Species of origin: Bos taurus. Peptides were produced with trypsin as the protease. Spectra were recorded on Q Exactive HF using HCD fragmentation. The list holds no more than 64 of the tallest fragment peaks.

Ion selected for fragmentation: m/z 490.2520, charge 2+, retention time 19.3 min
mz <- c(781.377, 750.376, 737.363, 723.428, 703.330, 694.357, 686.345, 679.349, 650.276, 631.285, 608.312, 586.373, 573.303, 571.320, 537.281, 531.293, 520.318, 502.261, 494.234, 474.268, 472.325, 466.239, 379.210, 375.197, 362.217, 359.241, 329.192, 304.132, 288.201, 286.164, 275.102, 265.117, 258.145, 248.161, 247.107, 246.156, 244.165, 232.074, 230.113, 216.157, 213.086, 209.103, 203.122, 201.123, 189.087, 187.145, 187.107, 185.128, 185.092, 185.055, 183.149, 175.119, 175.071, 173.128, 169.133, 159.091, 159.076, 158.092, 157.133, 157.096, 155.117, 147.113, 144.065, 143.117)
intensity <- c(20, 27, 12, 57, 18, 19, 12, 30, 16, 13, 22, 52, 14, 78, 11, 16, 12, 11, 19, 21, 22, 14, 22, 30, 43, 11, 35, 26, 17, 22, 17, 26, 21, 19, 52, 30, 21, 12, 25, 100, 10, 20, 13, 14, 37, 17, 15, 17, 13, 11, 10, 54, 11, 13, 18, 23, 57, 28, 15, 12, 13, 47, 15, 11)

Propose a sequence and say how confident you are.
SAAAAAAFGSR
Confidence: 0.99
Also possible: -

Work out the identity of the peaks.
175.119 [y1]; 466.239 [y4]; 537.281 [y5]; 608.312 [y6]; 679.349 [y7]; 159.076 [b2]; 230.113 [b3]; 158.092 [y1-NH3]
Another precursor seems to contribute: SAVHNLALR (2+, m/z 490.79): 258.145 [b3]; 288.201 [y2]; 359.241 [y3]; 472.325 [y4]; 723.428 [y6]